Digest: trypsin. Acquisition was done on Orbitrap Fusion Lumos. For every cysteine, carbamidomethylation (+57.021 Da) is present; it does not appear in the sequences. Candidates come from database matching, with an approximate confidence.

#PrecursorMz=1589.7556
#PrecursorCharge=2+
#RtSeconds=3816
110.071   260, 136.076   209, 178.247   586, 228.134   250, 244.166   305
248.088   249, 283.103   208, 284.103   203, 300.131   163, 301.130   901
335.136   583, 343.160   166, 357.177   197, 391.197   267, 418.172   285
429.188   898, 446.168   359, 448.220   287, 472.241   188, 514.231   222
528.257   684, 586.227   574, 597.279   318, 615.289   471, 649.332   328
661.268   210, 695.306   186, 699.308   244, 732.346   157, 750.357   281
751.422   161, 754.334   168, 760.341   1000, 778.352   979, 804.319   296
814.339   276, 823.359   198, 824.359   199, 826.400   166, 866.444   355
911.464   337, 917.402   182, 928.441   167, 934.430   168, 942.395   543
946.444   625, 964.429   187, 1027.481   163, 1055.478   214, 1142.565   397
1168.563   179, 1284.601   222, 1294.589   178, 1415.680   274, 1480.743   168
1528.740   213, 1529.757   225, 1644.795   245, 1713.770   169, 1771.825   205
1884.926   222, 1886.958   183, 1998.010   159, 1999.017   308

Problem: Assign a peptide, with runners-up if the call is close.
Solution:
- YHQVSYPAPVSWIDQILGSDVQGNYLND, 99%

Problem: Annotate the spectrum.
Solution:
  110.071 H immonium
  136.076 Y immonium
  228.134 internal QV
  248.088 y2
  300.131 internal QGN
  301.130 b2
  335.136 internal GNY
  343.160 y3-H2O
  357.177 internal IDQ
  391.197 internal NYL
  429.188 b3
  448.220 internal GNYL
  528.257 b4
  597.279 b5-H2O
  615.289 b5
  695.306 y6
  750.357 a6
  760.341 b6-H2O
  778.352 b6
  823.359 y7
  824.359 y7 isotope
  928.441 b8-H2O
  946.444 b8
  1142.565 b10
  1294.589 y12
  1415.680 b12
  1884.926 b16
  1998.010 b17
  1999.017 b17 isotope

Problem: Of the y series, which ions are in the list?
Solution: y2, y6, y7 and y12.

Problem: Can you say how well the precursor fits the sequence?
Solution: Calculated m/z: 1589.7594; error: -2.4 ppm.

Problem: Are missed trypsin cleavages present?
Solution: The peptide contains none.

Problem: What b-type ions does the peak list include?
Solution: b2, b3, b4, b5, b6, b8, b10, b12, b16 and b17.